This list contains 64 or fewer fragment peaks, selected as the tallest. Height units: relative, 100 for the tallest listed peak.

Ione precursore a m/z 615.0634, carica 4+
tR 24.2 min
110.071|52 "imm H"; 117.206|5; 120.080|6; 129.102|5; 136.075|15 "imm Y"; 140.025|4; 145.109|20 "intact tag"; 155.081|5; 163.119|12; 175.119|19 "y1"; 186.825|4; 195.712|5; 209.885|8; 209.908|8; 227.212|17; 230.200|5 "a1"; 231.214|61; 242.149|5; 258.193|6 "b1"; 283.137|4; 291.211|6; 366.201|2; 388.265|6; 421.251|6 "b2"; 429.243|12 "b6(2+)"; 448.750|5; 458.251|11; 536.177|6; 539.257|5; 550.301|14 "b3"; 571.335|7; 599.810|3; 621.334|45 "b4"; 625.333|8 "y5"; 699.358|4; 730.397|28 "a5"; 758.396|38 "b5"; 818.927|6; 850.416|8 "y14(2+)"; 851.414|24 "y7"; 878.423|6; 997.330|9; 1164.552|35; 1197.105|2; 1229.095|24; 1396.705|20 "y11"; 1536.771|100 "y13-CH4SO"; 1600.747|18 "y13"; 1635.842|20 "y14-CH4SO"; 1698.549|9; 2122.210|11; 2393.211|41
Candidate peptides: {"(itraq4)-IYEAHVGM(ox)SGEK(itraq4)PEVSTYR": 0.99}
Molecular formula: C102[13C]6H169N27[15N]2O34S; Calculated monoisotopic mass: 2456.2249 Da; Backbone bonds with an ion: 10 of 18; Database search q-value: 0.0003; Neutral mass: 2456.224 Da; Order not shown by the fragments: G7-M8, S9-K12, P13-E14, V15-Y18

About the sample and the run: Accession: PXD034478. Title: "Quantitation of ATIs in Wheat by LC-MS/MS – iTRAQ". Organisms in this study: Triticum aestivum and Triticum turgidum subsp. durum. Amylase/trypsin inhibitors (ATIs) were silenced in common wheat (Bobwhite, by RNAi) and durum wheat (Svevo, by CRISPR-Cas9 editing), and controls and silenced lines were compared by several LC-MS/MS quantitation approaches. In this iTRAQ dataset each durum or common wheat repetition combined the control cultivar (two channels) and one silenced line (two channels) in a 4-plex, fractionated into 12 high-pH fractions. Experimental condition: material: wholemeal flour (grain); extract: total extractable protein (50% 1-propanol, Tris-HCl, DTT), tryptic peptides; itraq mix: control cultivar (114, 116) and ATI-silenced line (115, 117). Digest: trypsin. The mass spectrometer used for acquisition was Q Exactive HF.